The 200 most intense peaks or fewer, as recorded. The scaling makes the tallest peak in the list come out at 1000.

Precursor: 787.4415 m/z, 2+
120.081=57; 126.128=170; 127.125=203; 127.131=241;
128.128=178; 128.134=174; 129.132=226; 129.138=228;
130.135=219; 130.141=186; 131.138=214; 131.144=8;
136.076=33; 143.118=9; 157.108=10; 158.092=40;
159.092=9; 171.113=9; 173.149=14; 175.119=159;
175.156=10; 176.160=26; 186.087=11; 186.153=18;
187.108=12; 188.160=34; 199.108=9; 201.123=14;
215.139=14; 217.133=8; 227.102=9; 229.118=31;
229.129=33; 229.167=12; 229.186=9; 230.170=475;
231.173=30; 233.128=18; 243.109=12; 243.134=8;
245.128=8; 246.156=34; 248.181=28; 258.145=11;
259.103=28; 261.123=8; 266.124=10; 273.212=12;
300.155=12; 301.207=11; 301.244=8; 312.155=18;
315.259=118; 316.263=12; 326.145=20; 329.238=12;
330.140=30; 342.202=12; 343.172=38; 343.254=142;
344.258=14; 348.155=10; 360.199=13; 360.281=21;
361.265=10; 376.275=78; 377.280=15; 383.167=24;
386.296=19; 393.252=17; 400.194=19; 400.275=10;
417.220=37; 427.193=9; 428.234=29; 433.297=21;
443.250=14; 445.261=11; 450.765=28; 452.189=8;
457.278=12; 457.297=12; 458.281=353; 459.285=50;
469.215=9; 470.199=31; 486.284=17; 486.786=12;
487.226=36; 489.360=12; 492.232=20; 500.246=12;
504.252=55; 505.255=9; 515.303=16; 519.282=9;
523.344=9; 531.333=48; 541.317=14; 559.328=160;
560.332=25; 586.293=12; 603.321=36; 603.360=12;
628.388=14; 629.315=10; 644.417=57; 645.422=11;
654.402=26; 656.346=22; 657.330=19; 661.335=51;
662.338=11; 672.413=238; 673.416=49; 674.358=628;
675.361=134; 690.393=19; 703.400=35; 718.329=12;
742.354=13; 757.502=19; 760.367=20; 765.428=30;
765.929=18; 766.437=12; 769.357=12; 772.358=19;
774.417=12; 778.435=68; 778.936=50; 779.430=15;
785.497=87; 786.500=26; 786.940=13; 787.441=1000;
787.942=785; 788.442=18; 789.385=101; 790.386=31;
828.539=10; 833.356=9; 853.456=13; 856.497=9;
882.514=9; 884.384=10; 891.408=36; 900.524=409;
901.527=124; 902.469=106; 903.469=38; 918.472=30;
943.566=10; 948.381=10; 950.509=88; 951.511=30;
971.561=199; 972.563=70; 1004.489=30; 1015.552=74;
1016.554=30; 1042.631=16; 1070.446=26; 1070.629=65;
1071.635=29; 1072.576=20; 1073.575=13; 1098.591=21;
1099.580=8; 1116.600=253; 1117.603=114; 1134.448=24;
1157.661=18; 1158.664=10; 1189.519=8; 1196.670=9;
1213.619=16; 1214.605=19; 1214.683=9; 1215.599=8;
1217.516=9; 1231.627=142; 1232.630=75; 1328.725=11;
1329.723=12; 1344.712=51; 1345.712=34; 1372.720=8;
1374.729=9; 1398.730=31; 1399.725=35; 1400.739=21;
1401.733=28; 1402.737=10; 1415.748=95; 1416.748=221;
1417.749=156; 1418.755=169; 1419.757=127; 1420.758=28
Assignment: (+229.16)-LDTLLDAVSGNAR
Confidence: confident
Lower-ranked matches: none in contention
Modified residues: a TMT 6/10/11-plex tag on the N-terminus
Elemental formula: C64[13C]4H117N18[15N]O23
Theoretical neutral mass: 1572.8674 Da
Precursor mass error: +0.6 ppm
Intensity explained: 79%
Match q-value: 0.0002
Neutral mass: 1572.868 Da
Residues the ladder does not order: none
Interpreted peaks: 126.128 = reporter ion; 127.125 = reporter ion; 127.131 = reporter ion; 128.128 = reporter ion; 128.134 = reporter ion; 129.132 = reporter ion; 129.138 = reporter ion; 130.135 = reporter ion; 130.141 = reporter ion; 131.138 = reporter ion; 131.144 = reporter ion; 143.118 = internal AV-CO; 157.108 = y1-H2O+; 158.092 = y1-NH3+; 171.113 = internal AV; 175.119 = y1+; 186.087 = internal NA; 187.108 = internal VS; 201.123 = internal LD-CO; 215.139 = internal TL; 229.118 = internal LD; 229.129 = y2-NH3+; 230.170 = cleaved tag; 231.173 = cleaved tag M+1; 243.109 = internal GNA; 246.156 = y2+; 258.145 = internal AVS; 259.103 = internal SGN; 300.155 = internal LDA; 315.259 = a1+; 316.263 = a1+ M+1; 330.140 = internal SGNA; 342.202 = internal LLD; 343.172 = y3-NH3+; 343.254 = b1+; 344.258 = b1+ M+1; 360.199 = y3+; 400.194 = y4-NH3+; 417.220 = y4+; 443.250 = internal DTLL; 458.281 = b2+; 459.285 = b2+ M+1; 487.226 = y5-NH3+; 504.252 = y5+; 505.255 = y5+ M+1; 531.333 = a3+; 541.317 = b3-H2O+; 559.328 = b3+; 560.332 = b3+ M+1; 586.293 = y6-NH3+; 603.321 = y6+; 644.417 = a4+; 645.422 = a4+ M+1; 654.402 = b4-H2O+; 656.346 = y7-H2O+; 657.330 = y7-NH3+; 672.413 = b4+; 673.416 = b4+ M+1; 674.358 = y7+; 675.361 = y7+ M+1; 757.502 = a5+; 772.358 = y8-NH3+; 778.435 = precursor-H2O++; 778.936 = precursor-H2O++ M+1; 779.430 = precursor-H2O++ M+2; 785.497 = b5+; 786.500 = b5+ M+1; 787.441 = precursor++; 787.942 = precursor++ M+1; 788.442 = precursor++ M+2; 789.385 = y8+; 790.386 = y8+ M+1; 882.514 = b6-H2O+; 900.524 = b6+; 901.527 = b6+ M+1; 902.469 = y9+; 903.469 = y9+ M+1; 943.566 = a7+; 971.561 = b7+; 972.563 = b7+ M+1; 1015.552 = y10+; 1016.554 = y10+ M+1; 1042.631 = a8+; 1070.629 = b8+; 1071.635 = b8+ M+1; 1098.591 = y11-H2O+; 1099.580 = y11-NH3+; 1116.600 = y11+; 1117.603 = y11+ M+1; 1157.661 = b9+; 1158.664 = b9+ M+1; 1196.670 = b10-H2O+; 1213.619 = y12-H2O+; 1214.605 = y12-NH3+; 1214.683 = b10+; 1215.599 = y12-NH3+ M+1; 1231.627 = y12+; 1232.630 = y12+ M+1; 1328.725 = b11+; 1329.723 = b11+ M+1

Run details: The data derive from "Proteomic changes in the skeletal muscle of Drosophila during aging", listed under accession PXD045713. Organism(s): Drosophila melanogaster. Sample details: run type: fraction series; strain: w1118; material: thorax (skeletal muscle), male; mixed conditions: age 1 week and 8 weeks; fraction: 12. Proteolysis was carried out with trypsin. Instrument: Orbitrap Fusion, HCD.